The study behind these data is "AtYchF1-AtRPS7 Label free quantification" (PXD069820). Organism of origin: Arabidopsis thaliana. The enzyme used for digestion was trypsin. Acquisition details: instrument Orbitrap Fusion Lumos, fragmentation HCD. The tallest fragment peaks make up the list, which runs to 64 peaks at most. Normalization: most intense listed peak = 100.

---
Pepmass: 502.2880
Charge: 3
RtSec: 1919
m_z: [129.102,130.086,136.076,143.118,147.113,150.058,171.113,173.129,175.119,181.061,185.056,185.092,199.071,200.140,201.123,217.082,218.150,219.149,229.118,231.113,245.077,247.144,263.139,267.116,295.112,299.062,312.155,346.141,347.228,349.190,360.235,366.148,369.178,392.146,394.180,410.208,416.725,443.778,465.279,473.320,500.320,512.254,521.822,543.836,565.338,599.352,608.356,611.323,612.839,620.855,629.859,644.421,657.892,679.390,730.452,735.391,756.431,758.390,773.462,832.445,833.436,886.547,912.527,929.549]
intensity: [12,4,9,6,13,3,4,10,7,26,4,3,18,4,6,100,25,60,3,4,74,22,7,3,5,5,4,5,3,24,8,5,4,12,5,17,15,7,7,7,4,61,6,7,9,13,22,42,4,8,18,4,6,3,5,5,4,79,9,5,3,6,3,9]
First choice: FVESLGVEK(carb)IGKR - 90%
PTMs: carbamylation on K9 | Backbone bonds with an ion: 10 of 12 | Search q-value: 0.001 | Observed mass: 1503.842 Da | Residues the ladder does not order: G6-V7, G11-K12
Fragment ions:
y1	175.12
a2	219.15
b2	247.14
y3	360.24
y8^2	465.28
y4	473.32
y9^2	521.82
y10^2	565.34
y11-H2O^2	620.86
y11^2	629.86
y5	644.42
y12^2	679.39
y6-NH3	756.43
y6	773.46
y8-NH3	912.53
y8	929.55